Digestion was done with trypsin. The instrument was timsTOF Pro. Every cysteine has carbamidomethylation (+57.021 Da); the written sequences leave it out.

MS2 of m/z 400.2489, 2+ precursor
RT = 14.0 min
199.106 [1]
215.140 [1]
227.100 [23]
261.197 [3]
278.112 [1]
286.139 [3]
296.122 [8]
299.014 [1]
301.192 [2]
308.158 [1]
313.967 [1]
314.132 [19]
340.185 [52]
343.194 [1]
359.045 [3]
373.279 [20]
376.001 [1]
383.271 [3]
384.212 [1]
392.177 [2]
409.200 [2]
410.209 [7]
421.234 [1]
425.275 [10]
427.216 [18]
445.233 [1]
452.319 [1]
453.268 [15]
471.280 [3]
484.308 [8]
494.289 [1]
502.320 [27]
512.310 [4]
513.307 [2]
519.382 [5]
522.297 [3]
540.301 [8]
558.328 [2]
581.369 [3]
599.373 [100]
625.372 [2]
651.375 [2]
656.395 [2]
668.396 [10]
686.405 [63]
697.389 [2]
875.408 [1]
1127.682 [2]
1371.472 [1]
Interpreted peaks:
ion	m/z
internal-PE-CO	199.106
internal-PE	227.100
internal-SPE-H2O	296.122
internal-SPE	314.132
internal-PEL	340.185
y3+	373.279
b4+	427.216
internal-PELL	453.268
y4-H2O+	484.308
y4+	502.320
b5+	540.301
y5+	599.373
y6-H2O+	668.396
y6+	686.405
Best match: ISPELLK
Estimated confidence: very high
PTMs: none
Elemental formula: C37H66N8O11
Monoisotopic mass: 798.4851 Da
Intensity explained: 82%
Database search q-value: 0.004
Precursor neutral mass: 798.483 Da
Cleavage: one end was not made by the enzyme